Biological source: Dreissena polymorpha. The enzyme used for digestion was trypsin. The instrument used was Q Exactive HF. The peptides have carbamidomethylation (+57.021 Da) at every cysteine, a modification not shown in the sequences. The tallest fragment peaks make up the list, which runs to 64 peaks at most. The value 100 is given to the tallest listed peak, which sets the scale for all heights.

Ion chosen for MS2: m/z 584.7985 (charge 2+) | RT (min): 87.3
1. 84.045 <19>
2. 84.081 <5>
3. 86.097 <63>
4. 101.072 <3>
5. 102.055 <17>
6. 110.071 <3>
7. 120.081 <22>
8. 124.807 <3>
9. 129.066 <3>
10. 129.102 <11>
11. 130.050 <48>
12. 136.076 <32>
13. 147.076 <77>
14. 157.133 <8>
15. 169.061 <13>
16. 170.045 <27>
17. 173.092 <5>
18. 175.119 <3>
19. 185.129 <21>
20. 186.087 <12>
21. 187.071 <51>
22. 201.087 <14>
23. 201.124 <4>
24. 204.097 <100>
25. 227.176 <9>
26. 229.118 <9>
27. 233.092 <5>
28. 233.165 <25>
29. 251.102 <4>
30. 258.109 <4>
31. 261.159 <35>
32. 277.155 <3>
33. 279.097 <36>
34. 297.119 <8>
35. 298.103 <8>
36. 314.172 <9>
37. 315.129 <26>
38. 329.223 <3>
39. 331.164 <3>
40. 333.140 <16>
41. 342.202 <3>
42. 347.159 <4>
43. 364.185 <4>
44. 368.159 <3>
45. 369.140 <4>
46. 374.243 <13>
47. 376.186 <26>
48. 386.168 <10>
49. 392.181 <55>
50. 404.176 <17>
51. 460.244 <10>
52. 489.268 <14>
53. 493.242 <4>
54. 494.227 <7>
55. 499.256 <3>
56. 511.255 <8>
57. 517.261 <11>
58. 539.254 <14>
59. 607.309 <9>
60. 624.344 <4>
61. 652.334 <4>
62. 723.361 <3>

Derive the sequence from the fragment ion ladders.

From precursor m/z 584.7985 and charge 2+, the neutral mass comes to 1167.582 Da.

y ions read from the C-terminal end; the starting point is water plus a proton (19.018):
y1 147.076: +128.058 = Q
y2 204.097: +57.021 = G
y3 333.140: +129.043 = E
y4 404.176: +71.036 = A
y5 517.261: +113.085 = L/I
Remainder from the last y ion to MH+: 651.33 = a stretch of undetermined residues

b series, N-terminal residue first, counted from a proton (1.007):
b2 279.097: +278.090 = a gap that may be D + Y, or F + M, or M + M(+15.99) (this step gives no order)
b3 392.181: +113.084 = L/I
b4 539.254: +147.073 = F
b5 652.334: +113.080 = L/I

Putting the steps together: <gap 278.090>LFLLAEGQ. This is not a full sequence. Any L could be I.

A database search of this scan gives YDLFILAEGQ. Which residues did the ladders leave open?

YD accounts for the 278.090 gap (calc. 278.090).
Calculated mass 1167.581 Da; observed 1167.582 Da.

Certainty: almost certain
Labelled peaks: imm E-H2O = 84.045; imm L/I = 86.097; imm Q = 101.072; imm E = 102.055; imm F = 120.081; y(1)-H2O = 129.066; y(1)-NH3 = 130.050; imm Y = 136.076; y(1) = 147.076; int(LA-CO) = 157.133; int(AE-CO) = 173.092; int(LA) = 185.129; y(2)-H2O = 186.087; y(2)-NH3 = 187.071; int(AE) = 201.087; int(DL-CO) = 201.124; y(2) = 204.097; int(IL) = 227.176; int(DL) = 229.118; int(LF-CO) = 233.165; a(2) = 251.102; int(AEG) = 258.109; int(LF) = 261.159; b(2) = 279.097; int(LAE) = 314.172; y(3)-H2O = 315.129; y(3) = 333.140; a(3) = 364.185; int(LFI) = 374.243; int(DLF) = 376.186; y(4)-H2O = 386.168; b(3) = 392.181; y(4) = 404.176; int(DLFI) = 489.268; y(5)-H2O = 499.256; a(4) = 511.255; y(5) = 517.261; b(4) = 539.254; a(5) = 624.344; b(5) = 652.334